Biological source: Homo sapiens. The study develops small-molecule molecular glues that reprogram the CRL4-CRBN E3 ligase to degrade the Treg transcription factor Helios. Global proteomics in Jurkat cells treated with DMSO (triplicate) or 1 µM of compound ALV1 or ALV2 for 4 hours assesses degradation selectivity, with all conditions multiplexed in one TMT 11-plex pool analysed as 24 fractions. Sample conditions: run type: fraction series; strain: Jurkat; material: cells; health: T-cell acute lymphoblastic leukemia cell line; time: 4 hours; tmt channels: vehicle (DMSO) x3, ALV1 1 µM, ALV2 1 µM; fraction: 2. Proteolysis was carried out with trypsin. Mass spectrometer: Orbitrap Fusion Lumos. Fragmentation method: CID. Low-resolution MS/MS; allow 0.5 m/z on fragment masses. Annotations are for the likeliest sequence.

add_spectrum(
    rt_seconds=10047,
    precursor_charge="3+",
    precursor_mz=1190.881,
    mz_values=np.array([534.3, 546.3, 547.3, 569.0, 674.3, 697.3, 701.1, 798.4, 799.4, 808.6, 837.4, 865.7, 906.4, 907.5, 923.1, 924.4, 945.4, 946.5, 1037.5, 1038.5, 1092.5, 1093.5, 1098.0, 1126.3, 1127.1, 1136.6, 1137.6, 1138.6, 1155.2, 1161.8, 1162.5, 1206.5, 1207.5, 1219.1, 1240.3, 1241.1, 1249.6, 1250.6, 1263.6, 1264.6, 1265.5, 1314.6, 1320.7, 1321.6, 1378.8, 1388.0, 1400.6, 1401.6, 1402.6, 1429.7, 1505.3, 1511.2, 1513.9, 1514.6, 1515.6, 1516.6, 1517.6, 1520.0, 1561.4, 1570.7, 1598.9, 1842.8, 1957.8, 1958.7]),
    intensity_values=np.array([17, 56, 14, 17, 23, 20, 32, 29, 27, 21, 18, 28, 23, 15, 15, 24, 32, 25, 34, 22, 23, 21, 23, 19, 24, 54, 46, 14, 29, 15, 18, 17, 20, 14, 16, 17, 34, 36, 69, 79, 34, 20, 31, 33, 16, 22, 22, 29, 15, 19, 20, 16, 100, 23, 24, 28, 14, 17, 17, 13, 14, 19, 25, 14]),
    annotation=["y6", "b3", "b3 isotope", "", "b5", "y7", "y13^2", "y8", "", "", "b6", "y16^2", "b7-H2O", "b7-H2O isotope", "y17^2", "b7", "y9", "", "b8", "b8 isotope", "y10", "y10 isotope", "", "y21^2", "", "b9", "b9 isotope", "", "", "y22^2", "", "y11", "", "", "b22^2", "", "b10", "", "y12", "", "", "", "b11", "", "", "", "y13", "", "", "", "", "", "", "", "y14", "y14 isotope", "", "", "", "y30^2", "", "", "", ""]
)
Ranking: {"(tmt)-SNDGAYSLVLAGGYEDDVDHGNFFTYTGSGGR": "99%"}
PTMs: a TMT 6/10/11-plex tag on the N-terminus | Molecular formula: C153[13C]4H225N40[15N]O55 | Monoisotopic mass: 3569.6174 Da | Explained intensity: 50% | Backbone bonds with an ion: 20 of 31